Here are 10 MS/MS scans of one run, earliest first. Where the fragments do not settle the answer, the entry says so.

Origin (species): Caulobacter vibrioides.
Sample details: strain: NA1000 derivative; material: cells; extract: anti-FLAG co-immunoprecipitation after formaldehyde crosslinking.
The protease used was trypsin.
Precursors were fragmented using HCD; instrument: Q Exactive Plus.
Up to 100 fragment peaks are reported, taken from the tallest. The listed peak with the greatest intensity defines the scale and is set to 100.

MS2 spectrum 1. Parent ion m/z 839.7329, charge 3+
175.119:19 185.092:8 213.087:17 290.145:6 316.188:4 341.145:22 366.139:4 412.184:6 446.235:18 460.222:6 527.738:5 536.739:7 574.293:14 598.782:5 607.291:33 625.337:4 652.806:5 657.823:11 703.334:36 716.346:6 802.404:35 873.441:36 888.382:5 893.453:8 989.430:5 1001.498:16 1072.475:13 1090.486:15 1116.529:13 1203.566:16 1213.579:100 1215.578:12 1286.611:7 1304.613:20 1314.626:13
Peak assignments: y1 175.119, y2 290.145, y4 446.235, y5 574.293, y6 703.334, y7 802.404, y8 873.441, y9 1001.498, y10 1116.529, y11 1213.579, y11(2+) 607.291, y12 1314.626, y12(2+) 657.823, b4 460.222, b6 716.346, b8 888.382, b9 989.430, b10 1090.486, b11 1203.566, b12 1304.613, b12(2+) 652.806, y11-17(2+) 598.782, b10-18 1072.475, b10-18(2+) 536.739, b12-18 1286.611, int(PD-28) 185.092, int(PD) 213.087, int(TTL) 316.188, int(PDQ) 341.145, int(PDQA) 412.184
Shortlist:
1) KAMEQQN(deam)GTTLTPDQAVEQGVDR: good
Elemental formula: C102H169N31O41S; Explained intensity: 94%; Backbone bonds with an ion: 16 of 22; Stretches of unproven order: K1-E4, N7-G8, G20-V21

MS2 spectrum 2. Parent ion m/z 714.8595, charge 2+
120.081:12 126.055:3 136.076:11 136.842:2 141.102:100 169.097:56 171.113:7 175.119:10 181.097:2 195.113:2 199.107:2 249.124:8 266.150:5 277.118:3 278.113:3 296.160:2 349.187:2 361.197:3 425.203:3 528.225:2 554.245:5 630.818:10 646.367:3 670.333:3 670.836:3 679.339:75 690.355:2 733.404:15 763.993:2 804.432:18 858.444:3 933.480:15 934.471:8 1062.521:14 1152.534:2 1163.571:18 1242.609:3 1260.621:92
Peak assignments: y1 175.119, y2 361.197, y5 646.367, y6 733.404, y7 804.432, y8 933.480, y9 1062.521, y10 1163.571, y11 1260.621, y11(2+) 630.818, y12(2+) 679.339, b2 169.097, b3 266.150, y11-18 1242.609, y12-18(2+) 670.333, b4-18 349.187, a2 141.102, int(PT-28) 171.113, int(PT-18) 181.097, int(PP) 195.113, int(PT) 199.107, int(PPT) 296.160, int(PPTE) 425.203, int(PPTEE) 554.245, y12-18(2+) iso1 670.836
Shortlist:
1) APPTEEASTAIWR: firm
Elemental formula: C63H97N17O21; Explained intensity: 89%; Backbone bonds with an ion: 10 of 12; Stretches of unproven order: T9-I11

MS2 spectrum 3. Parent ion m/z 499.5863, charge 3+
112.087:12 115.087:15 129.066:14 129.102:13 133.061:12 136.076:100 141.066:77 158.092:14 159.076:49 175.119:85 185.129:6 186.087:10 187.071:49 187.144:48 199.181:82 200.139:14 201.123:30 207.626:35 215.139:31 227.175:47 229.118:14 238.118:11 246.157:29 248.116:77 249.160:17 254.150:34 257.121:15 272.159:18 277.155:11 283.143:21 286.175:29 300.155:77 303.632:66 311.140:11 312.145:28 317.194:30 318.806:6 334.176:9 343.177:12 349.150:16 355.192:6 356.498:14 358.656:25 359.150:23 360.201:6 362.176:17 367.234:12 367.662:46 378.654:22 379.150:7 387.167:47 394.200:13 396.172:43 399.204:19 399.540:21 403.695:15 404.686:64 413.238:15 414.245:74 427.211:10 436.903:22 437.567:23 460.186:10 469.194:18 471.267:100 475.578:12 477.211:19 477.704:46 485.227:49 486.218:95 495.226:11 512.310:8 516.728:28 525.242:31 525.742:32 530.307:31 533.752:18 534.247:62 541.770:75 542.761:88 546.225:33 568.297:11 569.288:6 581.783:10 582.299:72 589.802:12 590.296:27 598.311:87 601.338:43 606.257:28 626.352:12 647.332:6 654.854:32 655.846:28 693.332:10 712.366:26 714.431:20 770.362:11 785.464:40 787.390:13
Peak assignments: nothing assigned
Shortlist: unidentified

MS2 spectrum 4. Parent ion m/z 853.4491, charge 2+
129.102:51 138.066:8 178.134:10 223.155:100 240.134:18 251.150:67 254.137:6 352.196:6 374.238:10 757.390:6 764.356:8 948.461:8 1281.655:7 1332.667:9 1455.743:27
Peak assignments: y4 374.238, y14 1455.743, b2 251.150, b3 352.196, b8 948.461, b12 1332.667, b14-18(2+) 757.390, a2 223.155
Shortlist:
1) HITTFYGQLAAEKAGV: good
Elemental formula: C78H120N20O23; Explained intensity: 69%; Backbone bonds with an ion: 4 of 15; Stretches of unproven order: H1-I2, T4-Q8, L9-E12, K13-V16

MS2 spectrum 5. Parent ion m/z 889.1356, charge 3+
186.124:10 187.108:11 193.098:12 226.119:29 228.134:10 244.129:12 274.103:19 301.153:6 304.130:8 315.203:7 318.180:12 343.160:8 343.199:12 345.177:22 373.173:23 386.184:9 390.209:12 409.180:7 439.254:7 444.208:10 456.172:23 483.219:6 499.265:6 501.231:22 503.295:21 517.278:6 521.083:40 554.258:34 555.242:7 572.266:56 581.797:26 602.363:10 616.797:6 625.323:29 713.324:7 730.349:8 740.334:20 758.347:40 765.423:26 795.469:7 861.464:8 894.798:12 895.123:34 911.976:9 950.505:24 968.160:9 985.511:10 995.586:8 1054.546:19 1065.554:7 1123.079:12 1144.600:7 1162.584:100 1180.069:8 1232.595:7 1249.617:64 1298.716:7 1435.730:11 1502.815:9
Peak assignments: y3 390.209, y4 503.295, y5 602.363, y6 765.423, y8 950.505, y10 1162.584, y10(2+) 581.797, y11 1249.617, y11(2+) 625.323, y13 1435.730, b3 244.129, b4 343.199, b9 795.469, b11 995.586, b16 1502.815, y11-17 1232.595, y11-17(2+) 616.797, b3-18 226.119, b14-18 1298.716, a4 315.203, int(GK) 186.124, int(SV) 187.108, int(AVG) 228.134
Shortlist:
1) ATAVGKPGIISSFSVSPDGQYVLTNR with an M+1 precursor: good
Elemental formula: C118H190N32O38; Explained intensity: 45%; Backbone bonds with an ion: 12 of 25; Stretches of unproven order: A1-A3, G5-I9, I10-S11, S12-F13, S14-V15, P17-D18, G19-Q20, T24-R26

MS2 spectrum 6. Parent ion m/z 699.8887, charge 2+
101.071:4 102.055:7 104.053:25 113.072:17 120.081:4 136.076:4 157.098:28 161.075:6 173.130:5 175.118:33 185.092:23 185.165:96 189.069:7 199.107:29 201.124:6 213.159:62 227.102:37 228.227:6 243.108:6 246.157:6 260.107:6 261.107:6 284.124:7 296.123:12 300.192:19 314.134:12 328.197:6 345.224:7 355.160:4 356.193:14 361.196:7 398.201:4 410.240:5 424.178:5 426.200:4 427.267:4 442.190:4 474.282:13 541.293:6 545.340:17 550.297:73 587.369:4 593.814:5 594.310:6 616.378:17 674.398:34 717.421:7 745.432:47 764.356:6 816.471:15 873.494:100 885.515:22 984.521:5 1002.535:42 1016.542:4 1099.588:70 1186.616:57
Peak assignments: y1 175.118, y2 361.196, y3 474.282, y4 587.369, y5 674.398, y6 745.432, y7 816.471, y8 873.494, y9 1002.535, y10 1099.588, y10(2+) 550.297, y11 1186.616, y11(2+) 593.814, b2 213.159, b3 300.192, y9-18 984.521, y10-18(2+) 541.293, a2 185.165, int(SP-28) 157.098, int(IS-28) 173.130, int(SP) 185.092, int(PE-28) 199.107, int(IS) 201.124, int(PE) 227.102, int(PEG) 284.124, int(SPE-18) 296.123, int(SPE) 314.134, int(PEGA) 355.160, int(PEGAA) 426.200, imm(E) 102.055, y11(2+) iso1 594.310
Shortlist:
1) VISPEGAASILWR: firm
Elemental formula: C64H103N17O18; Explained intensity: 80%; Backbone bonds with an ion: 11 of 12; Stretches of unproven order: V1-I2

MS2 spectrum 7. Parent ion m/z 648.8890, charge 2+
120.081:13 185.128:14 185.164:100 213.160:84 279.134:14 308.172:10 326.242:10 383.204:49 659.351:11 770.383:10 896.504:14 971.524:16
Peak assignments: y4 383.204, y6 659.351, y9 971.524, b2 213.160, b3 326.242, y7-17 770.383, a2 185.164, int(IA) 185.128, int(IHG) 308.172
Shortlist:
1) VLIALQYIHGIG: good
Elemental formula: C62H101N15O15; Explained intensity: 88%; Backbone bonds with an ion: 4 of 11; Stretches of unproven order: V1-L2, A4-Q6, Y7-I8, H9-G12

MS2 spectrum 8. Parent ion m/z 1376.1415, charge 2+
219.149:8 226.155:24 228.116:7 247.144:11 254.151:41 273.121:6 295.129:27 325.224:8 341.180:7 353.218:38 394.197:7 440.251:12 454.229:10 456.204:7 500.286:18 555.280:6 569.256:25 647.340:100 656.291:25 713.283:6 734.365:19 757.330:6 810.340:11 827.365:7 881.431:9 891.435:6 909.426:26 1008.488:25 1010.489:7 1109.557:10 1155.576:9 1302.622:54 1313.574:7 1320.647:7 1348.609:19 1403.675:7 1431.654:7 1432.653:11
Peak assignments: y2 295.129, y3 394.197, y6 647.340, y7 734.365, y12 1302.622, y13 1403.675, b3 273.121, b13 1348.609, b8-18 713.283, b9-17 827.365, b14-18 1431.654, b14-17 1432.653, int(VF-28) 219.149, int(VF) 247.144, int(PGV) 254.151, int(SPGV) 341.180, int(PGVV) 353.218, int(PDLQ) 454.229, int(PGVVF) 500.286, int(PDLQD) 569.256, int(PDLQDS) 656.291
Shortlist:
1) ANSASANDLYNNLTPDLQDSPGVVFE: good
Elemental formula: C118H179N31O45; Explained intensity: 71%; Backbone bonds with an ion: 7 of 25; Stretches of unproven order: A1-S3, A4-L13, P15-D19, P21-V23, F25-E26

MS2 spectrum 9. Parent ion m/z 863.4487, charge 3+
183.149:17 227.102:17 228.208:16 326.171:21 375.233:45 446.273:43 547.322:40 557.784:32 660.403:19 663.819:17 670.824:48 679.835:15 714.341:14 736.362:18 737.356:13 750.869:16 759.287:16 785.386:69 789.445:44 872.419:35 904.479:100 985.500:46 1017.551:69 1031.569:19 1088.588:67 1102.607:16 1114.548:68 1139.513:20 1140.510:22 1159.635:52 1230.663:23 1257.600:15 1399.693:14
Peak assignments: y3 375.233, y4 446.273, y5 547.322, y6 660.403, y7 789.445, y8 904.479, y9 1017.551, y10 1088.588, y11 1159.635, y12 1230.663, b6 714.341, b7 785.386, b8 872.419, b9 985.500, b10 1114.548, b10(2+) 557.784, b11 1257.600, b12(2+) 679.835, b14(2+) 750.869, b12-18(2+) 670.824
Shortlist:
1) RTEQQAASLEE(me)TAAALDELTATVR: good
Elemental formula: C107H182N32O42; Explained intensity: 79%; Backbone bonds with an ion: 16 of 23; Stretches of unproven order: R1-A6, T22-R24

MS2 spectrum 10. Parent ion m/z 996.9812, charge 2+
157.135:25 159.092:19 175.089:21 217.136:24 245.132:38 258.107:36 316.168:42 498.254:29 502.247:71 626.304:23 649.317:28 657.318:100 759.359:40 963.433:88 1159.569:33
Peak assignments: b2 245.132, b3 316.168, b4 502.247, b5 649.317, b9 963.433, b11 1159.569, a2 217.136, int(GAE) 258.107, int(PVTAE) 498.254, imm(W) 159.092
Shortlist:
1) MIAWFGGAEPVTAEGAMALA: good
Elemental formula: C90H137N21O26S2; Explained intensity: 66%; Backbone bonds with an ion: 6 of 19; Stretches of unproven order: M1-I2, G6-E9, P10-V11, T12-A20